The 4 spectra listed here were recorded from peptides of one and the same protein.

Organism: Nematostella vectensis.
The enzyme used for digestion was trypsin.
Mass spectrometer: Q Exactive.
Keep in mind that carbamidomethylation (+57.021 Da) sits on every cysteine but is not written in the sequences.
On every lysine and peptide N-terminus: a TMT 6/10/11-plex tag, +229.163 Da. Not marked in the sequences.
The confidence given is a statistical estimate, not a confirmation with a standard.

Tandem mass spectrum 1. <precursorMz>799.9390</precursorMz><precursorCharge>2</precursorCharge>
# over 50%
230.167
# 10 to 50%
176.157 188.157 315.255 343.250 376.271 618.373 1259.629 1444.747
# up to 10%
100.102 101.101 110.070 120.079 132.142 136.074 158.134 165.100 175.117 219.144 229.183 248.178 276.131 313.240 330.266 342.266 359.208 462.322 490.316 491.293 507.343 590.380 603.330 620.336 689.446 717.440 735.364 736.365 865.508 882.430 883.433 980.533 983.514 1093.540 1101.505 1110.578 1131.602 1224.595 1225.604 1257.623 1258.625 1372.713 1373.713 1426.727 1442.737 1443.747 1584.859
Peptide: IFQVFDEDK - very strong, 99%
Interpreted peaks: 120.079 (imm. F), 230.167 (intact tag), 315.255 (a1+), 343.250 (b1+), 376.271 (y1+), 462.322 (a2+), 490.316 (b2+), 491.293 (y2+), 590.380 (a3+), 618.373 (b3+), 620.336 (y3+), 689.446 (a4+), 717.440 (b4+), 735.364 (y4+), 882.430 (y5+)

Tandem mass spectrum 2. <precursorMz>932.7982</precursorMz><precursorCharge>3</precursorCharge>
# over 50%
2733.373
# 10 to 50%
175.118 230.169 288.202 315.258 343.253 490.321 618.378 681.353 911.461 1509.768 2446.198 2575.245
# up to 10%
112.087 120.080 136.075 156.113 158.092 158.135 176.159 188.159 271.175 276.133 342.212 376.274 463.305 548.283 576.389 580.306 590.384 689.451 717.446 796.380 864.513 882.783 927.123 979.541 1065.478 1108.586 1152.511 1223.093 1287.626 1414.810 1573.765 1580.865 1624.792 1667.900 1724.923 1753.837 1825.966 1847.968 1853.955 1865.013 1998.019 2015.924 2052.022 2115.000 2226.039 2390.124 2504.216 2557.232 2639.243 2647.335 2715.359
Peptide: IFQVFDEDKSGEM(ox)DTYELR - very strong, 99%
Interpreted peaks: 112.087 (imm. R-NH3), 120.080 (imm. F), 136.075 (imm. Y), 158.092 (y1-NH3+), 175.118 (y1+), 230.169 (intact tag), 271.175 (y2-NH3+), 288.202 (y2+), 315.258 (a1+), 343.253 (b1+), 490.321 (b2+), 580.306 (y4+), 590.384 (a3+), 618.378 (b3+), 681.353 (y5+), 689.451 (a4+), 717.446 (b4+), 796.380 (y6+), 864.513 (b5+), 911.461 (parent-CH4SO+++), 927.123 (parent-NH3+++), 979.541 (b6+), 1065.478 (y9-CH4SO+), 1108.586 (b7+), 1152.511 (y10-CH4SO+), 1509.768 (y11-CH4SO+), 1573.765 (y11+), 1580.865 (b9+), 1624.792 (y12-CH4SO+), 1667.900 (b10+), 1724.923 (b11+), 1753.837 (y13-CH4SO+), 1825.966 (a12+), 1853.955 (b12+), 2015.924 (y15-CH4SO+), 2052.022 (b14-CH4SO+), 2115.000 (y16-CH4SO+), 2390.124 (y18-CH4SO+)

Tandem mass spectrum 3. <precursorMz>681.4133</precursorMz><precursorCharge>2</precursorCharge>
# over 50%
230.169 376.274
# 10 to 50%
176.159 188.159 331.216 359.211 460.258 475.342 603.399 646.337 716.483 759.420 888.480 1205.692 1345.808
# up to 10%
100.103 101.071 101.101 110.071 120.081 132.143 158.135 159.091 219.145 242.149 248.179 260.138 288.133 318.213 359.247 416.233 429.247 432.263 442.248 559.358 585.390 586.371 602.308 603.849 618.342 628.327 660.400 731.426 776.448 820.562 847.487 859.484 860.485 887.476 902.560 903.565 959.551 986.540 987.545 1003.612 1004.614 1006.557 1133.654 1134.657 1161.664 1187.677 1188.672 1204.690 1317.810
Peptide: ETWLQVK - very strong, 99%
Interpreted peaks: 101.071 (imm. Q), 159.091 (imm. W), 230.169 (intact tag), 242.149 (int(LQ)), 260.138 (int(TW-CO)), 288.133 (int(TW)), 331.216 (a1+), 359.211 (b1+), 359.247 (y1-NH3+), 376.274 (y1+), 432.263 (a2+), 442.248 (b2-H2O+), 460.258 (b2+), 475.342 (y2+), 585.390 (y3-H2O+), 586.371 (y3-NH3+), 603.399 (y3+), 618.342 (a3+), 628.327 (b3-H2O+), 646.337 (b3+), 716.483 (y4+), 731.426 (a4+), 759.420 (b4+), 859.484 (a5+), 887.476 (b5+), 902.560 (y5+), 986.540 (b6+), 1003.612 (y6+)

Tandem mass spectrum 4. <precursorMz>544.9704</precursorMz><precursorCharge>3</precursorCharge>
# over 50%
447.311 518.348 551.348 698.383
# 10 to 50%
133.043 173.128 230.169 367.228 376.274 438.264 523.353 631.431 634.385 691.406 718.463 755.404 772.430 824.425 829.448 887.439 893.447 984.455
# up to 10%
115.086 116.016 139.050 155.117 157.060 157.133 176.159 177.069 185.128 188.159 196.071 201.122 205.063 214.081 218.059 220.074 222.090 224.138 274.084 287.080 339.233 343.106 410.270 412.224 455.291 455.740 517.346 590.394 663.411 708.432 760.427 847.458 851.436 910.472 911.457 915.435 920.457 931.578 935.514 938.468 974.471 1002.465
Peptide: HALM(ox)GCSIAAK - very strong, 99%
Interpreted peaks: 133.043 (imm. C(cam)), 157.133 (int(AL-CO)), 173.128 (int(SI-CO)), 177.069 (int(M(ox)G-CO)), 185.128 (int(AL)), 201.122 (int(SI)), 205.063 (int(M(ox)G)), 218.059 (int(GC)), 230.169 (intact tag), 339.233 (a1+), 367.228 (b1+), 376.274 (y1+), 410.270 (a2+), 438.264 (b2+), 447.311 (y2+), 518.348 (y3+), 523.353 (a3+), 551.348 (b3+), 631.431 (y4+), 634.385 (b4-CH4SO+), 691.406 (b5-CH4SO+), 698.383 (b4+), 718.463 (y5+), 755.404 (b5+), 851.436 (b6-CH4SO+), 887.439 (a6+), 915.435 (b6+), 935.514 (y7+), 938.468 (b7-CH4SO+), 974.471 (a7+), 984.455 (b7-H2O+), 1002.465 (b7+)

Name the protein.
Uncharacterized protein (NEMVEDRAFT_v1g243450, A7S7W7).

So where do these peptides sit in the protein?
HALMGCSIAAK (208-218), ETWLQVK (576-582), IFQVFDEDK (587-595), IFQVFDEDKSGEMDTYELR (587-605).

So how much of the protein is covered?
Of the 678 residues in the protein, the peptides cover 37, or 5%.